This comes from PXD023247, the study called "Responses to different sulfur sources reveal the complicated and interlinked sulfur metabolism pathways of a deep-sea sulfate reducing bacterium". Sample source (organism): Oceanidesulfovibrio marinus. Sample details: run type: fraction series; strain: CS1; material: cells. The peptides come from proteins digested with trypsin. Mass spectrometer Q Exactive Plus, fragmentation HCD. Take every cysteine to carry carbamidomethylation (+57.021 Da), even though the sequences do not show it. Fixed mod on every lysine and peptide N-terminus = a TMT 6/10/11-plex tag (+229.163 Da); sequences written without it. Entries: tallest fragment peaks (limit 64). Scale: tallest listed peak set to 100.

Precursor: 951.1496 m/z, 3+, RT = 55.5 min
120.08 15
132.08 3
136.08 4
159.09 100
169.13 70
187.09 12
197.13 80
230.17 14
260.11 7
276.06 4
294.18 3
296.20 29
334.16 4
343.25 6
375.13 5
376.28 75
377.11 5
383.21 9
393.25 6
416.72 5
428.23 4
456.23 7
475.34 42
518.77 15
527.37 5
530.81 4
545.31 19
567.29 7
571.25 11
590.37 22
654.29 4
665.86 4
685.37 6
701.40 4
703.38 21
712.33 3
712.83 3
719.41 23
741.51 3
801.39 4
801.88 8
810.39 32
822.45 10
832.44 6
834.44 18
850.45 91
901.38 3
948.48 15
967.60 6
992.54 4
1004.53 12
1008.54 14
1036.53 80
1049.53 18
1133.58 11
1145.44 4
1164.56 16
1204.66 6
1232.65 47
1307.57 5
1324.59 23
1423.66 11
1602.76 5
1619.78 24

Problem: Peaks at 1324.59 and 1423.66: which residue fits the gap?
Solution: Here the gap is 99.07, a match for valine (V) with its residue mass of 99.07.

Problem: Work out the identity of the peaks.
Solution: 376.28 = y1 +K, 475.34 = y2 +V, 590.37 = y3 +D, 719.41 = y4 +E, 834.44 = y5 +D, 948.48 = y6 +N, 1049.53 = y7 +T, 1164.56 = y8 +D, 1324.59 = y9 +C, 1423.66 = y10 +V, 712.33 = y10²⁺, 1619.78 = y12 +PV, 810.39 = y12²⁺, 343.25 = b1 +L, 545.31 = b3 +SD, 703.38 = b5 +GT, 850.45 = b6 +F, 1036.53 = b7 +W, 1133.58 = b8 +P, 1232.65 = b9 +V, 701.40 = y4-H2O, 1307.57 = y9-NH3, 654.29 = y9-NH3²⁺, 1602.76 = y12-NH3, 801.39 = y12-H2O²⁺, 801.88 = y12-NH3²⁺, 685.37 = b5-H2O, 832.44 = b6-H2O, 822.45 = a6, 1008.54 = a7, 1204.66 = a9, 169.13 = PV-CO internal, 197.13 = PV internal, 260.11 = VC internal, 276.06 = CD internal, 294.18 = PVP internal, 296.20 = VPV internal, 334.16 = FW internal, 375.13 = VCD internal, 377.11 = CDT internal, 383.21 = WPV internal, 393.25 = PVPV internal, 456.23 = PVVC internal, 571.25 = PVVCD internal, 120.08 = immonium F, 159.09 = immonium W, 230.17 = cleaved tag, 712.83 = y10²⁺ 13C

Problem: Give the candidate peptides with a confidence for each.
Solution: LSDGTFWPVPVVCDTNDEDVK, 0.99

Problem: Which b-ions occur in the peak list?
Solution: b1, b3, b5, b6, b7, b8 and b9.